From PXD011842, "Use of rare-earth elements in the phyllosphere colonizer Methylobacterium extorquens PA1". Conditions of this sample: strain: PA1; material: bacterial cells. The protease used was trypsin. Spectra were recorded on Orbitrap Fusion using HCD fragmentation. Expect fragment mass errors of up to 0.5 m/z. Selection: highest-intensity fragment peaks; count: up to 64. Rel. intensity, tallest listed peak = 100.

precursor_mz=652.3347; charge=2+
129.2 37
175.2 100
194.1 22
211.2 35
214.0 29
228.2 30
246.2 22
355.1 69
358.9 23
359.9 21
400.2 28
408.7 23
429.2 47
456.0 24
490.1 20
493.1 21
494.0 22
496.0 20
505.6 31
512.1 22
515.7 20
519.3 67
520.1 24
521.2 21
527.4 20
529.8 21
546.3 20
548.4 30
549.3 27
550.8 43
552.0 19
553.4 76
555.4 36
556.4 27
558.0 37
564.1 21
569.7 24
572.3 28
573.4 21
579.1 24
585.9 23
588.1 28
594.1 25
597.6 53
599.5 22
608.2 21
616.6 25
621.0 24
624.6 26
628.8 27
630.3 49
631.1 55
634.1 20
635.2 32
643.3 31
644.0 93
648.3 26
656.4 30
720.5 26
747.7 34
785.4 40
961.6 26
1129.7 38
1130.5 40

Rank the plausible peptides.
1. ARDTLVENTER - very strong, 99%

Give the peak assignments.
y1 = 175.2 | y4 = 519.3 | y5 = 648.3 | y8 = 961.6 | b2 = 228.2 | b6 = 656.4 | b7 = 785.4 | b10 = 1129.7 | b2-NH3 = 211.2 | parent-H2O++ = 643.3 | y4 M+1 = 520.1

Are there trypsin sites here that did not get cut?
Missed cleavage count: 1; located after R2.